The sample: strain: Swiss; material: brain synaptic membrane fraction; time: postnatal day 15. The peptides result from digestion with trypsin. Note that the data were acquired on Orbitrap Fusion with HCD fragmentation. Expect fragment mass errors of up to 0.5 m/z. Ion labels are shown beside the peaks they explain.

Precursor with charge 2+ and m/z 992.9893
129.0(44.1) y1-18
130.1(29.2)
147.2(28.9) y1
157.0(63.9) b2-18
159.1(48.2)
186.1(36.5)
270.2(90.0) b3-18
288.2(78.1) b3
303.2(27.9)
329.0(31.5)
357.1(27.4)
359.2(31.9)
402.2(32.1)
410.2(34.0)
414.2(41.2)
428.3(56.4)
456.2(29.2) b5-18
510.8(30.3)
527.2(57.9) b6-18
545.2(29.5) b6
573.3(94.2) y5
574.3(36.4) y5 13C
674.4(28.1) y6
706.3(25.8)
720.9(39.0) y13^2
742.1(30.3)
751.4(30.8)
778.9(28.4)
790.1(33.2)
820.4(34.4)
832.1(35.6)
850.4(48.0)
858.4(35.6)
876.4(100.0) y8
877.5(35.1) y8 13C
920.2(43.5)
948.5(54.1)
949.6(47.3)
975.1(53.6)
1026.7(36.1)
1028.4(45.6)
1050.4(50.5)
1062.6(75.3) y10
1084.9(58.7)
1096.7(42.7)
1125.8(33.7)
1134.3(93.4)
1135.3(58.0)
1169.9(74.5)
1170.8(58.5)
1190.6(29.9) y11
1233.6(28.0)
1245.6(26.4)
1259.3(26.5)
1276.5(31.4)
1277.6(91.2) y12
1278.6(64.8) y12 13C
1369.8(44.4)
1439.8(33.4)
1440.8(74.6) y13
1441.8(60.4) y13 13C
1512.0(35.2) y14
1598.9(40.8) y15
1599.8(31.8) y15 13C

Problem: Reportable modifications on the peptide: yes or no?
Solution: Nope.

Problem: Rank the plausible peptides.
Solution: SSLVSAYSQSVSDTPESIK (prob. 99%)

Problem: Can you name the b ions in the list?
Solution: b3 and b6.